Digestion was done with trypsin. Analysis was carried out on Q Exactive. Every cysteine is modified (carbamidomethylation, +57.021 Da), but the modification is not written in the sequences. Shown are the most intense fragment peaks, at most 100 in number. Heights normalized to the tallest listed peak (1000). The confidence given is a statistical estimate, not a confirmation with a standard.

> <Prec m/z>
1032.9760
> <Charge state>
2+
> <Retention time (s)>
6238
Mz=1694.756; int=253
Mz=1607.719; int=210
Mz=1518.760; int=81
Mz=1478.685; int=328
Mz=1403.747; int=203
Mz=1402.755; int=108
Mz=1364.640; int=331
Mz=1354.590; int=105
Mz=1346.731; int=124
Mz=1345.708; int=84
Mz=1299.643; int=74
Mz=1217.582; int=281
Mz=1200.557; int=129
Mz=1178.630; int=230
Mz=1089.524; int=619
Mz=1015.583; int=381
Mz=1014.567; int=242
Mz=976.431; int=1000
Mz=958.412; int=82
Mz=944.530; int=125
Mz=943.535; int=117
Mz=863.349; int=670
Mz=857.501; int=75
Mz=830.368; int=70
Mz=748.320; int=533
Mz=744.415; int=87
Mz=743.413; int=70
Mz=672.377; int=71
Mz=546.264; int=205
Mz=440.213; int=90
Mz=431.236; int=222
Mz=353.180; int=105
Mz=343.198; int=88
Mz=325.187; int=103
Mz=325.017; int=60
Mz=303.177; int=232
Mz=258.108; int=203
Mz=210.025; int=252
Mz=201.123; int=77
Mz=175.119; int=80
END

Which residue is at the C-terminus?
R, that is, arginine.

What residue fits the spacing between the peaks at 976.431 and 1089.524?
Gap 113.093: leucine or isoleucine (L/I), residue mass 113.084.

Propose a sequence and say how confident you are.
* EAGLSENFQILDSDDQQR (prob. 0.99)

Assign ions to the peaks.
y1 = 175.12 | int. LS = 201.12 | b3 = 258.11 | y2 = 303.18 | b4-H2O = 353.18 | y3 = 431.24 | b5-H2O = 440.21 | y4 = 546.26 | y6 = 748.32 | b8-H2O = 830.37 | y7 = 863.35 | b9 = 976.43 | b10 = 1089.52 | y10-NH3 = 1200.56 | y10 = 1217.58 | y11 = 1364.64 | y12 = 1478.69 | y13 = 1607.72 | y14 = 1694.76

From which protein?
DNA helicase II (uvrD, G3XD04), residues 106 to 123.

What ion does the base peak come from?
The peak at m/z 976.431 is b9: the first 9 residues (EAGLSENFQ), charge 1+.

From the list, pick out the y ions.
y1, y2, y3, y4, y6, y7, y10, y11, y12, y13 and y14.

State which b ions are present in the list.
b3, b9 and b10.